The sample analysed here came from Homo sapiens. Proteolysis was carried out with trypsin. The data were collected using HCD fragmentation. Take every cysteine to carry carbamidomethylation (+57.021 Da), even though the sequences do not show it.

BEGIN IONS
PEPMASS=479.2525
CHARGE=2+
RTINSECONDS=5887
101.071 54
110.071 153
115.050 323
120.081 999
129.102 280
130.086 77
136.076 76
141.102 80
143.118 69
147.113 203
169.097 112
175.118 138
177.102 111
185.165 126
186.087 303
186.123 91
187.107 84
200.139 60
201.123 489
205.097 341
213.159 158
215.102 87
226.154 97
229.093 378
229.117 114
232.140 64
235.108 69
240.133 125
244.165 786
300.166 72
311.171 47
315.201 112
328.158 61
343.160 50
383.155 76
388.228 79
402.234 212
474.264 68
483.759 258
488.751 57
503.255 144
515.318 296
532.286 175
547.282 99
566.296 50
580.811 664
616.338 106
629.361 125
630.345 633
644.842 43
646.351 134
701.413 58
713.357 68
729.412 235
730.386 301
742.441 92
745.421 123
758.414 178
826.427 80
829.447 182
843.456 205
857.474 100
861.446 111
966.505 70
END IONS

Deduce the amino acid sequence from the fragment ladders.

The precursor has m/z 479.2525 and charge 2+, which gives a neutral mass of 956.490 Da.

With water plus a proton (19.018) as the starting point, the y ladder from the C-terminus reads:
y1 147.113: +128.095 = K
y2 244.165: +97.052 = P
y3 315.201: +71.036 = A
y4 402.234: +87.033 = S
y5 515.318: +113.084 = L/I
y6 630.345: +115.027 = D
y7 729.412: +99.067 = V
y8 843.456: +114.044 = N
Remainder from the last y ion to MH+: 114.04 = maybe N, or G + G

b series, N-terminal residue first, counted from a proton (1.007):
b 115.050: +114.043 = maybe N, or G + G
b 229.093: +114.043 = N
b 328.158: +99.065 = V

Together the steps give [114.043]NVDLSAPK, with each open stretch written as its mass. Mass does not tell L from I, so L stands for either.

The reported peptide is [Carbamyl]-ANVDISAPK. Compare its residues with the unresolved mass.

114.043: [Carbamyl]-A, 114.043 by calculation
Peptide mass: 956.493 Da (calculated).

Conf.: 0.99
Peak annotations: y1 (147.113), y2 (244.165), y3 (315.201), y4 (402.234), y5 (515.318), y6 (630.345), y7 (729.412), y8 (843.456), b1 (115.050), b2 (229.093), b3 (328.158), y1-H2O (129.102), y1-NH3 (130.086), y2-H2O (226.154), y8-NH3 (826.427), a3 (300.166)